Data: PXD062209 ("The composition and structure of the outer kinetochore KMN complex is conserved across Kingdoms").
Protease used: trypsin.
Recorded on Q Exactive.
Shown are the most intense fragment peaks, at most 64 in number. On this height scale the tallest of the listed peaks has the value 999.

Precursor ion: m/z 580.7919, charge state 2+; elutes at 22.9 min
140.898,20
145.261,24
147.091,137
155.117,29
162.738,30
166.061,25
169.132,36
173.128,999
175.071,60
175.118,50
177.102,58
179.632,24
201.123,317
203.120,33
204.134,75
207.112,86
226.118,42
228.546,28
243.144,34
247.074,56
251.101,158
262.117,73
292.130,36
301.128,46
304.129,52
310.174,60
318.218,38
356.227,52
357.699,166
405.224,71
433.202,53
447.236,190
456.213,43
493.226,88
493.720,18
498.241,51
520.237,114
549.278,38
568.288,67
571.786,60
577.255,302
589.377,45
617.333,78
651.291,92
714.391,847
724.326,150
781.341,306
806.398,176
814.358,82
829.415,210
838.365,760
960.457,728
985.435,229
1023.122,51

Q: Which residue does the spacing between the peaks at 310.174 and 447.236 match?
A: A gap of 137.062 fits histidine (H), residue mass 137.059.

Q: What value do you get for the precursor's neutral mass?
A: Taking the proton mass 1.00728 off the m/z and then multiplying by 2 gives 1159.569 Da.

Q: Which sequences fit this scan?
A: TVMDPAVHYK
Confidence: 99%

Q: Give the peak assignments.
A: 173.128 = a2, 714.391 = y6, 960.457 = y8, 201.123 = b2, 829.415 = y7, 447.236 = y3, 357.699 = y6²⁺, 617.333 = y5, 405.224 = internal PAVH, 568.288 = internal PAVHY, 310.174 = y2, 571.786 = p-H2O²⁺, 247.074 = internal MD, 301.128 = internal HY
Probably co-isolated: SSFGGFGSNDGK [z=2] - 175.071 = b2, 204.134 = y2, 433.202 = y4, 520.237 = y5, 577.255 = y6, 724.326 = y7, 781.341 = y8, 838.365 = y9, 985.435 = y10